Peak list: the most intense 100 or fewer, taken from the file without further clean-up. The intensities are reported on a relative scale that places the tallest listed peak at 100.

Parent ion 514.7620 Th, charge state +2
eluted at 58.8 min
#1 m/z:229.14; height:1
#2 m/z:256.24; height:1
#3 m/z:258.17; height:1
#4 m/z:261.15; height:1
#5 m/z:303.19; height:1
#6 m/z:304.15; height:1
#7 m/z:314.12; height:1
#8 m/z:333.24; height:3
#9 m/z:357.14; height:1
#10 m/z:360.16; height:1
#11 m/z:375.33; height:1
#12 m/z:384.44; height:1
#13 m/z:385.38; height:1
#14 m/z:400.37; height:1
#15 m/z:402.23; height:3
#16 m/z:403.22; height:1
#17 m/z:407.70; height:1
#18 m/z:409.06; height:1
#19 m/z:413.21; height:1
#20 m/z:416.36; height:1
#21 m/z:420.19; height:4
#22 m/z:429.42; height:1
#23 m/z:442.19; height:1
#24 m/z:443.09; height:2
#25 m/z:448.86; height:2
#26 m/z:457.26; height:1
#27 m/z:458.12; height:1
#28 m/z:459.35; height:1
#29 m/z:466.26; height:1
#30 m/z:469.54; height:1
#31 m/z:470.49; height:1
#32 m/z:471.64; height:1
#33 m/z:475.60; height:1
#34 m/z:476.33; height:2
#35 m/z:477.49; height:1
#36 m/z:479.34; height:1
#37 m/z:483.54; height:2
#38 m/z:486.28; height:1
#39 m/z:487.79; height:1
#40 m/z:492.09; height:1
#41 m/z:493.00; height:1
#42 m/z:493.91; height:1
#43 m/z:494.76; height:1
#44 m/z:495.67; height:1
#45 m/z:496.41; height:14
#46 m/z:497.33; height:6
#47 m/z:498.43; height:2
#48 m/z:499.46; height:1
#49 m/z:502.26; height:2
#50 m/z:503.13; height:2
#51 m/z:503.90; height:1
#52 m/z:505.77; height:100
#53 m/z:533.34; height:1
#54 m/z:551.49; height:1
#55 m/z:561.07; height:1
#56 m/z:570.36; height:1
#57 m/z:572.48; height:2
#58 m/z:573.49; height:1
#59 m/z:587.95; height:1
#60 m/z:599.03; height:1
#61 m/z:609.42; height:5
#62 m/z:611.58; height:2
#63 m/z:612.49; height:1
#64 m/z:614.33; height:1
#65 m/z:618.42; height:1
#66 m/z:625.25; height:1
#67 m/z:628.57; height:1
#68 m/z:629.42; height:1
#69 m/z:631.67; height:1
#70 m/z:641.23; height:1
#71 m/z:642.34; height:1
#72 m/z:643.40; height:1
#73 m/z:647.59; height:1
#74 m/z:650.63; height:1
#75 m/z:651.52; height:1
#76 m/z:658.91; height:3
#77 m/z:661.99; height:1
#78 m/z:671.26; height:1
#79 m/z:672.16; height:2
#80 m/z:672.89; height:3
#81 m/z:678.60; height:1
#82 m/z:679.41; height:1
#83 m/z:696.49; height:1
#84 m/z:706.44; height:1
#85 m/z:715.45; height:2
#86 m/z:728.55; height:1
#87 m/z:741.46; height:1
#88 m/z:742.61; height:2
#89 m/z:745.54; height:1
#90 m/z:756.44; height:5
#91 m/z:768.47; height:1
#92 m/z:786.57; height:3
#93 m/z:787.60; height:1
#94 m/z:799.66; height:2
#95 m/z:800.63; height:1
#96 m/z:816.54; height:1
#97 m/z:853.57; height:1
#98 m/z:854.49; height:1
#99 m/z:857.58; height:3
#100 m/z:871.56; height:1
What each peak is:
| m/z | ion |
|---|---|
| 333.24 | y3 |
| 402.23 | b4-18 |
| 403.22 | b4-18 M+1 |
| 420.19 | b4 |
| 496.41 | y4 |
| 497.33 | y4 M+1 |
| 505.77 | parent-18^2+ |
| 609.42 | y5 |
| 756.44 | y6 |
| 857.58 | y7 |
Proposed peptide: [Carbamidomethyl]-GGTFLYSAR (weak, 60%); or anything else (weak, 40%)
Precursor neutral mass: 1027.509 Da

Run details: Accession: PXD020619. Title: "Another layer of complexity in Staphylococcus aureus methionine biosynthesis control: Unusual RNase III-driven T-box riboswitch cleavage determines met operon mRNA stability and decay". Species: Staphylococcus aureus subsp. aureus str. Newman. Enzyme: trypsin. Ion dissociation was performed by CID. Fragments were measured at unit resolution, so match them within 0.5 m/z.